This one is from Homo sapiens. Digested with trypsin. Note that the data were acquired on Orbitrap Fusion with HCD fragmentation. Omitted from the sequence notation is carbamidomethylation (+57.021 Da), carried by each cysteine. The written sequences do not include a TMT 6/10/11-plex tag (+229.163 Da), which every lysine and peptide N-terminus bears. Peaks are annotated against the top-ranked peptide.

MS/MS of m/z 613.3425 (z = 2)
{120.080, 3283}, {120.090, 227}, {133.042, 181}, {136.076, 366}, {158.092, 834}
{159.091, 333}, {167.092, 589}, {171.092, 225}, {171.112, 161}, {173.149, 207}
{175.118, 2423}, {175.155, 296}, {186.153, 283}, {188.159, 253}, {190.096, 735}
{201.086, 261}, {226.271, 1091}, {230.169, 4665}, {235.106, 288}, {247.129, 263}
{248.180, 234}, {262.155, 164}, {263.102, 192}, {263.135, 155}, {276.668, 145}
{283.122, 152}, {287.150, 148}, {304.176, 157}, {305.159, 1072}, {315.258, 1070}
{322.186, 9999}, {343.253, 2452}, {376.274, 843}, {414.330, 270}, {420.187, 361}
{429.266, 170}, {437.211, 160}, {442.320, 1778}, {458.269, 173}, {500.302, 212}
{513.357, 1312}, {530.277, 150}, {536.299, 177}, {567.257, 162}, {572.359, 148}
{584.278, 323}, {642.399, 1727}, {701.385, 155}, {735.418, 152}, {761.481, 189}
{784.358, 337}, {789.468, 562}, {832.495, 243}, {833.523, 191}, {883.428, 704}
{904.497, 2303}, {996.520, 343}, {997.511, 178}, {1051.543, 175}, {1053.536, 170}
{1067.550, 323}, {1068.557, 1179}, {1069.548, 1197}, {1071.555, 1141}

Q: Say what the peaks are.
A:
m/z 175.118: y1
m/z 322.186: y2
m/z 437.211: y3
m/z 584.278: y4
m/z 784.358: y6
m/z 883.428: y7
m/z 343.253: b1
m/z 442.320: b2
m/z 513.357: b3
m/z 642.399: b4
m/z 789.468: b5
m/z 904.497: b6
m/z 158.092: y1-NH3
m/z 304.176: y2-H2O
m/z 305.159: y2-NH3
m/z 420.187: y3-NH3
m/z 567.257: y4-NH3
m/z 315.258: a1
m/z 414.330: a2
m/z 171.112: int(VA)
m/z 201.086: int(AE)
m/z 235.106: int(FD-CO)
m/z 263.102: int(FD)
m/z 120.080: imm F
m/z 230.169: tag ion

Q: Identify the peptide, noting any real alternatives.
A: LVAEFDFR
Confidence in the match: 99%
Other possibilities: none

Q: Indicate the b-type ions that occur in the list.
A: b1, b2, b3, b4, b5 and b6.

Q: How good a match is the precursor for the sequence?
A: Using the theoretical m/z of 613.3426, one obtains an error of -0.1 ppm.

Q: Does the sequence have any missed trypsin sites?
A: None present.

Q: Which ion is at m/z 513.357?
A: m/z 513.357 is b3: the first 3 residues (LVA), charge 1+.